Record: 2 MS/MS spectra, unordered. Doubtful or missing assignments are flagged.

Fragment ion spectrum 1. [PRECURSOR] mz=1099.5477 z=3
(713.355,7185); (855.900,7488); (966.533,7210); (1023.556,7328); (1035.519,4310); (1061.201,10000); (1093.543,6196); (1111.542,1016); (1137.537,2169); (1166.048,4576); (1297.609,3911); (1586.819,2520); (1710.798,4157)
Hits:
  DGVRGLTGPIGPP(ox)GPAGAP(ox)GDKGESGPSGPAGPTGAR (35%)
Neutral mass: 3295.621 Da
Peak labels: [(713.355, "y16++"), (855.900, "y19++"), (966.533, "b10"), (1023.556, "b11"), (1061.201, "y36+++"), (1093.543, "b24++"), (1111.542, "y13"), (1137.537, "y26++"), (1166.048, "y27++"), (1297.609, "y15"), (1586.819, "b18"), (1710.798, "y19")]

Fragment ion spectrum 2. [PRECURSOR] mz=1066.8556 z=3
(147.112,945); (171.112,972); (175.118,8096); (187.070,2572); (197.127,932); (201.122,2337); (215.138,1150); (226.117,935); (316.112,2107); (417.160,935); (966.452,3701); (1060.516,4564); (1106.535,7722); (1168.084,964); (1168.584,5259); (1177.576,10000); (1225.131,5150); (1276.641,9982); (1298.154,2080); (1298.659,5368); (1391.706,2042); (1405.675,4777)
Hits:
  DAETWFLSKTEELN(deam)KEVASNSELVQSSR (60%)
Neutral mass: 3197.545 Da
Peak labels: [(171.112, "internal-VA"), (175.118, "y1"), (187.070, "b2"), (201.122, "internal-LS"), (316.112, "b3"), (417.160, "b4"), (1060.516, "b9-H2O"), (1106.535, "y10"), (1168.584, "y21++"), (1177.576, "y11"), (1225.131, "y22++"), (1276.641, "y12"), (1298.659, "y23++"), (1391.706, "y24++"), (1405.675, "y13")]

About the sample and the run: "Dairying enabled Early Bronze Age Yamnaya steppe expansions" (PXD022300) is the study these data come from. The sample under study is from Homo sapiens. Sample conditions: material: dental calculus (ancient). Proteolytic enzyme: trypsin. Run on Q Exactive HF.